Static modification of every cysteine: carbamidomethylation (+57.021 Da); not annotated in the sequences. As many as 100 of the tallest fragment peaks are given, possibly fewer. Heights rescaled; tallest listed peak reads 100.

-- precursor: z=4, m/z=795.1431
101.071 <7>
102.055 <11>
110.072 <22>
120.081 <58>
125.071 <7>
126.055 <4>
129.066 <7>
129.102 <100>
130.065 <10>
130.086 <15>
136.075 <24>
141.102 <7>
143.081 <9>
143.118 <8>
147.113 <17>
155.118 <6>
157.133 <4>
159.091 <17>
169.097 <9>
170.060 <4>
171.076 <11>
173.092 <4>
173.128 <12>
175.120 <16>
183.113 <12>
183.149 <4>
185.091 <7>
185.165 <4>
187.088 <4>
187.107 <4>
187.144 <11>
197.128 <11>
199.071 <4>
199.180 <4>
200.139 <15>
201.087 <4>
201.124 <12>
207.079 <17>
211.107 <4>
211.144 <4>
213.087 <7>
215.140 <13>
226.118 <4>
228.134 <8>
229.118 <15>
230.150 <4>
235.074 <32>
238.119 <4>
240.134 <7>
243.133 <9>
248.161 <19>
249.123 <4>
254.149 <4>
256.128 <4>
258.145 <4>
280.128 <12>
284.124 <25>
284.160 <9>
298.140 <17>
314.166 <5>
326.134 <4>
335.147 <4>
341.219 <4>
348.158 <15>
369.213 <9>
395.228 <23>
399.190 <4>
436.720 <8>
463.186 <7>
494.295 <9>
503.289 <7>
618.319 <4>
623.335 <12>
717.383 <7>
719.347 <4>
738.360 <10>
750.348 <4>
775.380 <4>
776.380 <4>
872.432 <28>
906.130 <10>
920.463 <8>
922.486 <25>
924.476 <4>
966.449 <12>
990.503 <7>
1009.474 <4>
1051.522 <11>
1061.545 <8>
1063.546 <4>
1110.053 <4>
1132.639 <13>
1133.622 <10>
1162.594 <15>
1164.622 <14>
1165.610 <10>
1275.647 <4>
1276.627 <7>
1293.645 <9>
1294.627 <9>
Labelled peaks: 102.06 [Imm-E], 110.07 [Imm-H], 120.08 [Imm-F], 129.10 [y1-H2O], 130.09 [y1-NH3], 147.11 [y1], 171.08 [b2-CH4SO], 207.08 [a2], 230.15 [y2-H2O], 235.07 [b2], 248.16 [y2], 284.12 [DPA internal], 284.16 [b3-CH4SO], 348.16 [b3], 395.23 [y3], 399.19 [b4-CH4SO], 463.19 [b4], 494.30 [y4], 623.34 [y5], 738.36 [y6], 776.38 [b22+++], 922.49 [y8], 924.48 [y17-NH3++], 1051.52 [y9], 1164.62 [y10], 1275.65 [y11-H2O], 1276.63 [y11-NH3], 1293.65 [y11]
Interpretation: M[Oxidation]SLDPADLTHDTTGLTAKELEALDEVFTK (99%)
Molecular formula: C137H221N33O51S; Theoretical neutral mass: 3176.5435 Da; Error: -0.1 ppm; Intensity explained: 46%; Cleavages seen: 14 of 28; Protein: Neudesin (NENF, Q9UMX5); Protein positions: 103-131; Species: Homo sapiens; Precursor neutral mass: 3176.543 Da; Residues whose order the peaks leave open: M1-S2, P5-K18

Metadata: This one is from Homo sapiens. Sample details: material: primary fibroblasts; treatment: interleukin 1-beta; extract: cytoplasmic fraction; method: Q Exactive, data-dependent, label-free. Digestion of the proteins employed trypsin. Note that fragmentation was by HCD.